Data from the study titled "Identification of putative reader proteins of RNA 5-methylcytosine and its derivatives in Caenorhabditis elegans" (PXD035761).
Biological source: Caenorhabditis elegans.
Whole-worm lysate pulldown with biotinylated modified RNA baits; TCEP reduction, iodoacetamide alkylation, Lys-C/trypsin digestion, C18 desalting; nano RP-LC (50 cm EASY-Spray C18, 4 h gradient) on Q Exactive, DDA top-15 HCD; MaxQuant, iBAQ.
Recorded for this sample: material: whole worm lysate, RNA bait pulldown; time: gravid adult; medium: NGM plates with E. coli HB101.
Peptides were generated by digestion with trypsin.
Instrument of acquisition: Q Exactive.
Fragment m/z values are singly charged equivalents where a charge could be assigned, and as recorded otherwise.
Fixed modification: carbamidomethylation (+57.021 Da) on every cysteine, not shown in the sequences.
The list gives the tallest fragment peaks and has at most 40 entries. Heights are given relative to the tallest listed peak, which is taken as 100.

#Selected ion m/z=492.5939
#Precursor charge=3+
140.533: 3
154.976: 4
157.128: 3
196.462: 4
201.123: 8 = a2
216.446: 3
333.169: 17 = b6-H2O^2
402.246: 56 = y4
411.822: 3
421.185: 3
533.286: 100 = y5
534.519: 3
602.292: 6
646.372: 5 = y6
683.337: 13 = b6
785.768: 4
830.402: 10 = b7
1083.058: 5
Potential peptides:
1. DIKPDNFLMGIGR	90%
Elemental formula: C65H106N18O19S
Theoretical neutral mass: 1474.7602 Da
Share of listed intensity explained: 84%
Backbone bonds with an ion: 4 of 12
Precursor neutral mass: 1474.760 Da